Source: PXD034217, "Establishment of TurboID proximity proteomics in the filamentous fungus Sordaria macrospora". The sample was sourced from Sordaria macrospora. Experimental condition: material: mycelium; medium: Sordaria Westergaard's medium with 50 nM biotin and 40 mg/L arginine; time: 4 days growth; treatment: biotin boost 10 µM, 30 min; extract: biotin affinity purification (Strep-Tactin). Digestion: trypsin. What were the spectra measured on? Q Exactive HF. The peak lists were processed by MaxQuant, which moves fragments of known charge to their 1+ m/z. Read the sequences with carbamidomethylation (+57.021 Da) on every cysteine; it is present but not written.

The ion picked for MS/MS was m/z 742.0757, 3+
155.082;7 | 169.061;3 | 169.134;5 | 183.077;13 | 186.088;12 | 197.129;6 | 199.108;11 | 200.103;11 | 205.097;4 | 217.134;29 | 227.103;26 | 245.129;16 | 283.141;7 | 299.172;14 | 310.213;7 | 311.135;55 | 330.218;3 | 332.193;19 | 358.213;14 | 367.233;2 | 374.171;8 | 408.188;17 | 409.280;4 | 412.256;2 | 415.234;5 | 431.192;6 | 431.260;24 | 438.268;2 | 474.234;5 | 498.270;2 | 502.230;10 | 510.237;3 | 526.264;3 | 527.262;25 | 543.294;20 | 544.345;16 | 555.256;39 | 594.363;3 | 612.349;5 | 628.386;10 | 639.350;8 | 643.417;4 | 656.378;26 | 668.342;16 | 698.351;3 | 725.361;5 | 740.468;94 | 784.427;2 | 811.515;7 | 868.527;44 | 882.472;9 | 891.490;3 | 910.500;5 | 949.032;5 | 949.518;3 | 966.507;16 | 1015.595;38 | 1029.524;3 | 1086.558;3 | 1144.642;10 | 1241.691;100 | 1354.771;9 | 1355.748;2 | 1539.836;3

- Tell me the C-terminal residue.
  Lysine, written K.

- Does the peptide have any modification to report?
  Nope.

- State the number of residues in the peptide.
  21 residues in total.

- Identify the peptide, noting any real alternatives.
  #1 QAQPFLGQLPEFGAPVIVGQK (prob. 99%)

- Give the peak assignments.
  1241.691 (y12) | 740.468 (y7) | 311.135 (b3-NH3) | 868.527 (y9) | 555.256 (b5-NH3) | 1015.595 (y10) | 217.134 (int PF-CO) | 656.378 (int PFLGQL) | 227.103 (int PE) | 431.260 (y4) | 543.294 (int PFLGQ) | 332.193 (y3) | 408.188 (b4-NH3) | 245.129 (int PF) | 544.345 (y5) | 668.342 (b6-NH3) | 966.507 (b9-NH3) | 299.172 (int LGQ) | 358.213 (int PFL) | 183.077 (b2-NH3) | 186.088 (int GQ) | 200.103 (b2) | 199.108 (int PE-CO) | 1144.642 (y11) | 502.230 (int PEFGA) | 1354.771 (y13) | 374.171 (int PEF) | 310.213 (int PVI) | 197.129 (int PV) | 431.192 (int PEFG) | 169.134 (int PV-CO) | 949.032 (y18++) | 415.234 (int PFLG) | 612.349 (y12-H2O++) | 725.361 (b7-NH3) | 643.417 (y6) | 409.280 (int PVIV) | 205.097 (int FG) | 594.363 (int PVIVGQ) | 412.256 (int LGQL)